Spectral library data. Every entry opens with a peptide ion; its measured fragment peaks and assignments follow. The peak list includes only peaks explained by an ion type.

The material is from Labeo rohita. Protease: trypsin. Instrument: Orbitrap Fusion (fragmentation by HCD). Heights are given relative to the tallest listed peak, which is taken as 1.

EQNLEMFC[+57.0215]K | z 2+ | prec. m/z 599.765
{102.054, 0.348}(a1)  {120.080, 0.319}(imm. F)  {129.101, 0.372}(y1-18)  {130.085, 0.181}(y1-17)  {133.042, 0.132}(imm. C(cam))
{147.112, 0.364}(y1)  {200.139, 0.199}(internal NL-28)  {215.138, 0.174}(internal LE-28)  {228.133, 0.176}(internal NL)  {240.097, 0.941}(b2-18)
{241.080, 0.123}(b2-17)  {243.133, 0.156}(internal LE)  {258.107, 0.266}(b2)  {289.131, 0.153}(y2-18)  {307.142, 0.982}(y2)
{308.105, 0.140}(internal FC[+57.0215])  {354.139, 1.000}(b3-18)  {357.174, 0.142}(internal NLE)  {372.149, 0.126}(b3)  {454.209, 0.731}(y3)
{467.222, 0.213}(b4-18)  {488.214, 0.114}(internal NLEM)  {585.249, 0.780}(y4)  {696.280, 0.287}(y5-18)  {714.291, 0.959}(y5)
{827.375, 0.404}(y6)  {924.392, 0.137}(y7-17)  {941.415, 0.739}(y7)
Conf.: high, 99%

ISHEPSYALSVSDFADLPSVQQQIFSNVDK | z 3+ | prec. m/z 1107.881
{120.080, 0.255}(imm. F)  {136.075, 0.171}(imm. Y)  {147.111, 0.072}(y1)  {159.111, 0.103}(internal SV-28)  {185.090, 0.120}(internal PS)
{187.107, 0.104}(internal SV)  {201.123, 0.074}(b2)  {262.138, 0.161}(y2)  {263.099, 0.096}(internal DF)  {334.137, 0.148}(internal DFA)
{338.179, 0.075}(b3)  {467.223, 0.163}(b4)  {475.254, 0.089}(y4)  {562.277, 0.365}(y5)  {668.335, 0.122}(internal PSVQQQ)
{693.820, 0.137}(b13^2)  {709.344, 0.522}(y6)  {745.381, 0.711}(y13^2)  {767.355, 0.094}(b14^2)  {801.917, 0.083}(y14^2)
{802.886, 0.081}(b15^2)  {814.362, 0.145}(b7)  {822.428, 0.206}(y7)  {860.385, 0.128}(b16^2)  {860.892, 0.154}(b16^2 iso1)
{885.401, 0.299}(b8)  {950.489, 0.251}(y8)  {998.484, 0.403}(b9)  {1061.508, 0.087}(y9-17)  {1067.506, 0.153}(b10-18)
{1078.549, 0.154}(y9)  {1085.525, 0.161}(b10)  {1166.573, 0.181}(b11-18)  {1184.585, 0.171}(b11)  {1189.590, 0.129}(y10-17)
{1206.595, 0.312}(y10)  {1392.696, 0.133}(y12)  {1472.735, 0.115}(y13-17)  {1489.746, 1.000}(y13)
Conf.: high, 99%

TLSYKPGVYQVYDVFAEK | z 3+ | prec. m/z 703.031
{101.070, 0.059}(imm. Q)  {120.079, 0.094}(imm. F)  {129.101, 0.393}(y1-18)  {136.074, 0.239}(imm. Y)  {147.111, 0.063}(y1)
{187.142, 1.000}(a2)  {215.137, 0.233}(b2)  {258.143, 0.042}(y2-18)  {347.188, 0.072}(y3)  {378.162, 0.045}(internal VYD)
{494.257, 0.098}(y4)  {593.327, 0.080}(b5)  {708.352, 0.097}(y6)  {757.871, 0.064}(b13^2)  {821.917, 0.056}(y14^2)
{871.411, 0.280}(y7)  {946.969, 0.057}(y16^2)  {947.467, 0.118}(y16^2 iso1)  {970.477, 0.142}(y8)  {1009.526, 0.058}(b9)
{1137.575, 0.049}(b10)  {1514.739, 0.113}(b13)
Conf.: high, 99%

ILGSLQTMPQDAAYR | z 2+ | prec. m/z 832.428
{136.075, 0.073}(imm. Y)  {175.118, 0.100}(y1)  {199.179, 0.279}(a2)  {226.117, 0.046}(internal PQ)  {227.174, 0.182}(b2)
{240.132, 0.111}(internal LGS-18)  {242.148, 0.097}(internal LQ)  {258.143, 0.092}(internal LGS)  {284.195, 0.054}(b3)  {338.180, 0.052}(y2)
{343.232, 0.061}(a4)  {353.216, 0.167}(b4-18)  {371.226, 0.148}(b4)  {386.202, 0.044}(internal GSLQ)  {409.219, 0.048}(y3)
{466.299, 0.032}(b5-18)  {480.254, 0.195}(y4)  {820.389, 1.000}(y7)  {844.450, 0.042}(b8)  {951.431, 0.310}(y8)
{1052.476, 0.529}(y9)  {1162.528, 0.042}(y10-18)  {1180.535, 0.297}(y10)  {1293.615, 0.104}(y11)  {1437.670, 0.162}(y13)
{1438.675, 0.183}(y13 iso1)
Conf.: high, 99%

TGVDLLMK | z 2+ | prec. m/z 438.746
{104.051, 0.100}(imm. M)  {129.101, 1.000}(y1-18)  {130.085, 0.366}(y1-17)  {131.080, 0.513}(a2)  {141.065, 0.090}(b2-18)
{147.111, 0.624}(y1)  {159.075, 0.594}(b2)  {272.122, 0.211}(internal GVD)  {278.151, 0.718}(y2)  {328.183, 0.283}(internal VDL)
{342.199, 0.330}(internal DLL)  {373.167, 0.107}(b4)  {385.205, 0.223}(internal GVDL)  {391.234, 0.406}(y3)  {504.317, 0.286}(y4)
{619.343, 0.820}(y5)  {718.412, 0.432}(y6)  {775.431, 0.645}(y7)
Conf.: high, 99%